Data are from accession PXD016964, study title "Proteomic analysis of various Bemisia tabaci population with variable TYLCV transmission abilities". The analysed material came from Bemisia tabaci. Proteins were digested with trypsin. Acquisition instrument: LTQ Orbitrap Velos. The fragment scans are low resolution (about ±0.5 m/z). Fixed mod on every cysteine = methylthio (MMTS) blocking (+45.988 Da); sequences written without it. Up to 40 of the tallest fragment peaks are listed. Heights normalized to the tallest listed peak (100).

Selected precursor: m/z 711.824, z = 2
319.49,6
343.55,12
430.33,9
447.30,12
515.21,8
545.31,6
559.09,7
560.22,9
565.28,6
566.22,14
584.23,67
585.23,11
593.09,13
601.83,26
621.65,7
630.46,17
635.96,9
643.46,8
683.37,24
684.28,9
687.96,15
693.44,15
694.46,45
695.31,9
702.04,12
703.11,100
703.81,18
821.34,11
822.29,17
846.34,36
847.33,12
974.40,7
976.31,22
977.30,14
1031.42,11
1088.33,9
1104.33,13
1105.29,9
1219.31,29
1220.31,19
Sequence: YGNGGQYVHQDGK, 99%
Chemical formula: C61H87N19O21
Bonds covered: 10 of 12
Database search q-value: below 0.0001
Observed mass: 1421.633 Da
Annotation: [(447.30, "y4"), (559.09, "b6-H2O"), (560.22, "b6-NH3"), (566.22, "y5-H2O"), (584.23, "y5"), (585.23, "y5 isotope"), (630.46, "y12++"), (683.37, "y6"), (684.28, "y6 isotope"), (703.11, "precursor-H2O++"), (821.34, "b8-H2O"), (822.29, "b8-NH3"), (846.34, "y7"), (847.33, "y7 isotope"), (974.40, "y8"), (976.31, "b9"), (977.30, "b9 isotope"), (1031.42, "y9"), (1088.33, "y10"), (1104.33, "b10"), (1105.29, "b10 isotope"), (1219.31, "b11"), (1220.31, "b11 isotope")]